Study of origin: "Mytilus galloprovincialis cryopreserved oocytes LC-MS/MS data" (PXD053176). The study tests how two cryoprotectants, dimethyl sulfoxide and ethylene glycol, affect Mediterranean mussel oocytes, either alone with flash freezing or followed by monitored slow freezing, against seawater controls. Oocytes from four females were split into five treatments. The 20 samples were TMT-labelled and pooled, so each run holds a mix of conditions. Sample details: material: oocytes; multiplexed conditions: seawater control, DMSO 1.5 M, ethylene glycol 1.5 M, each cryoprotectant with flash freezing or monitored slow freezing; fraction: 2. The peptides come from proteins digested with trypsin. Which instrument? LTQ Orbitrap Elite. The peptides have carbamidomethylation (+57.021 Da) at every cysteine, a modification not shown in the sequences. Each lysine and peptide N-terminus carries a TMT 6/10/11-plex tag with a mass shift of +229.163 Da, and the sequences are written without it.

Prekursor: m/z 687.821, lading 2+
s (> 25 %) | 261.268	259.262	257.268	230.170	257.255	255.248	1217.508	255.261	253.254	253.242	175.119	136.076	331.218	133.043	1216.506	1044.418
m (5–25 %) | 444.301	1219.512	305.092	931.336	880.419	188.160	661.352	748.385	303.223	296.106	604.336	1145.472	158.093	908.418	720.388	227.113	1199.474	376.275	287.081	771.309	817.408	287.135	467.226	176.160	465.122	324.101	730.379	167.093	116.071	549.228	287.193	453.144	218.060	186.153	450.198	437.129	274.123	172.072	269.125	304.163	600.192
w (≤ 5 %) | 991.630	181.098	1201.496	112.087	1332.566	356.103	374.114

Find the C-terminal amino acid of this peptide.
R (arginine).

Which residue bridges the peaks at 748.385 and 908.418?
Peak-to-peak difference 160.033; matches cysteine (C) with carbamidomethylation, residue mass 160.031.

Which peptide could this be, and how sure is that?
TICGSCYER (prob. 0.99)

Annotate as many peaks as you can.
112.087 is immonium R-NH3, 133.043 is immonium C(cam), 136.076 is immonium Y, 158.093 is y1-NH3, 175.119 is y1, 230.170 is cleaved tag, 287.081 is int. CGS-H2O, 287.135 is y2-NH3, 303.223 is a1, 304.163 is y2, 305.092 is int. CGS, 331.218 is b1, 444.301 is b2, 450.198 is y3-NH3, 453.144 is int. CYE, 465.122 is int. CGSC, 467.226 is y3, 604.336 is b3, 661.352 is b4, 720.388 is a5, 730.379 is b5-H2O, 748.385 is b5, 771.309 is y6, 880.419 is a6, 908.418 is b6, 931.336 is y7, 1044.418 is y8

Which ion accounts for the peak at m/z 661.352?
m/z: 661.352 | Ion: b4 | Description: the first 4 residues (TICG), charge 1+

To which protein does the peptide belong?
Large ribosomal subunit protein bL32m (MGAL_10B013821, A0A8B6ERA7), residues 111 to 119.

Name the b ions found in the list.
b1, b2, b3, b4, b5 and b6.